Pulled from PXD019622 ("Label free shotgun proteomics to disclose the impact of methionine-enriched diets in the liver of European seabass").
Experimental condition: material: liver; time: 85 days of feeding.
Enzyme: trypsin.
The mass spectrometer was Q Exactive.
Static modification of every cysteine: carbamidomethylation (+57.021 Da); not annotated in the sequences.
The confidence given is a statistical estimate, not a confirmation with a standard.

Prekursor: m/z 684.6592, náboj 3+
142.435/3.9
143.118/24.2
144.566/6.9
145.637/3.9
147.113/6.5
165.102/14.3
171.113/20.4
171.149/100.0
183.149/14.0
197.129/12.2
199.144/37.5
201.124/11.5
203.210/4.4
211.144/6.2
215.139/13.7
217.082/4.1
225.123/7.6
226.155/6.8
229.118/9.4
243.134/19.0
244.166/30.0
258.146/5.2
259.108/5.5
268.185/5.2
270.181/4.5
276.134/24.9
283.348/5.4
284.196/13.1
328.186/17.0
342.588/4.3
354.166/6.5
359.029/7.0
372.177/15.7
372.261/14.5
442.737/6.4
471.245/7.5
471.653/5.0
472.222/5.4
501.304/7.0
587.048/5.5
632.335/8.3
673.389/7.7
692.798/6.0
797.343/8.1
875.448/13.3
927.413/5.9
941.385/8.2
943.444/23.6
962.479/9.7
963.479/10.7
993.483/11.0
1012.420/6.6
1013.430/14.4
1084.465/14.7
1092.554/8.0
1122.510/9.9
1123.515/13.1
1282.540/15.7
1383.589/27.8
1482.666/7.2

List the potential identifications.
1) VVELEVTCCSSDTAEKPK | 99%

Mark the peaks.
147.113: y1 | 244.166: y2 | 372.261: y3 | 501.304: y4 | 673.389: y6 | 875.448: y8 | 962.479: y9 | 1122.510: y10 | 1282.540: y11 | 1383.589: y12 | 1482.666: y13 | 927.413: y16^2 | 199.144: b2 | 328.186: b3 | 226.155: y2-H2O | 797.343: y14-H2O^2 | 171.149: a2 | 201.124: int(VT) | 215.139: int(EL-CO) | 217.082: int(DT) | 225.123: int(EL-H2O) | 229.118: int(VE) | 243.134: int(EL) | 258.146: int(EK) | 354.166: int(ELE-H2O) | 372.177: int(ELE) | 471.245: int(VELE) | 963.479: y9 isotope | 1123.515: y10 isotope

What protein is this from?
Glutamine--tRNA ligase (A0A8C4GPJ8), residues 662 to 679 (not unique: other genes encoding it, 4).